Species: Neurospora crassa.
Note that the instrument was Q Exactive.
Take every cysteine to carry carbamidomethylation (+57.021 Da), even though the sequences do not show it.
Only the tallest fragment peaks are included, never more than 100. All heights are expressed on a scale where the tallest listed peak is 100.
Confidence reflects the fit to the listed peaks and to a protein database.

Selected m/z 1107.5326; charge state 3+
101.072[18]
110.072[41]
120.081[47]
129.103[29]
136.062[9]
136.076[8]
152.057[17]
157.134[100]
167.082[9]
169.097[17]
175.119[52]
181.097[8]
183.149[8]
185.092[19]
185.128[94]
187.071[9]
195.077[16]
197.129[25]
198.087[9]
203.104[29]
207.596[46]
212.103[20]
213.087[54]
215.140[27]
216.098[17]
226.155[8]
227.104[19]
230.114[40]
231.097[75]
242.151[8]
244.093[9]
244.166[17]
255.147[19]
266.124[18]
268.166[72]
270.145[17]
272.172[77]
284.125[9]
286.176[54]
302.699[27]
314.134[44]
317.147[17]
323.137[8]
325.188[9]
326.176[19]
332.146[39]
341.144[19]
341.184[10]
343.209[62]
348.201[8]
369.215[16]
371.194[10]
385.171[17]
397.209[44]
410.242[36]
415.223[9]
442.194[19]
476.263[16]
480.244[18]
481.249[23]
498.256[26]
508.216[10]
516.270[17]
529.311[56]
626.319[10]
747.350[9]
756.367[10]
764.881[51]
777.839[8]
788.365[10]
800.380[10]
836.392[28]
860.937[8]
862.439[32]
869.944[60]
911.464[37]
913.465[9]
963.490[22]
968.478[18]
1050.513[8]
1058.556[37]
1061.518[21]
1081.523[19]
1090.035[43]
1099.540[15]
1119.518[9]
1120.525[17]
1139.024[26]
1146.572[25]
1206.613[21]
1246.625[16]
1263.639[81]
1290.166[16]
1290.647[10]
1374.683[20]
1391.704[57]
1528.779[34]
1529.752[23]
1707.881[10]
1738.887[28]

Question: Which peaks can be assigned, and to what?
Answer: 101.07 -> imm Q; 110.07 -> imm H; 120.08 -> imm F; 157.13 -> a2; 169.10 -> int. AP; 175.12 -> y1; 185.13 -> b2; 187.07 -> int. GE; 197.13 -> int. LT-H2O; 198.09 -> int. QS-H2O; 203.10 -> int. TE-CO; 212.10 -> int. TQ-H2O; 213.09 -> int. TE-H2O; 215.14 -> int. LT; 216.10 -> int. QS; 230.11 -> int. TQ; 231.10 -> int. TE; 244.09 -> int. EN; 255.15 -> y2-NH3; 266.12 -> int. HQ; 268.17 -> b3-H2O; 272.17 -> y2; 286.18 -> b3; 314.13 -> int. TET-H2O; 317.15 -> int. TQS; 332.15 -> int. TET; 343.21 -> y3; 348.20 -> int. PLH; 397.21 -> b4-H2O; 415.22 -> b4; 476.26 -> int. PLHQ; 498.26 -> b5-H2O; 516.27 -> b5; 529.31 -> y5; 626.32 -> b6-H2O; 756.37 -> y15-NH3²⁺; 764.88 -> y15²⁺; 800.38 -> b8-H2O; 860.94 -> y17-H2O²⁺; 862.44 -> y8; 869.94 -> y17²⁺; 911.46 -> y18-H3PO4²⁺; 913.47 -> b9-H2O; 963.49 -> y9; 968.48 -> y19-H3PO4²⁺; 1050.51 -> y10; 1061.52 -> y21-H3PO4²⁺; 1090.04 -> y22-H3PO4²⁺; 1139.02 -> y22²⁺; 1146.57 -> y23-H3PO4²⁺; 1206.61 -> y12; 1263.64 -> y13; 1391.70 -> y14; 1738.89 -> y17

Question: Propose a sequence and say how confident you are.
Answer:
- ALTETQSSLLGGENT[Phospho]PLHQGVGSTGFESVAPR (99%)

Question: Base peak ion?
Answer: mz=157.134; ion=a2; description=the first 2 residues (AL), charge 1+, minus CO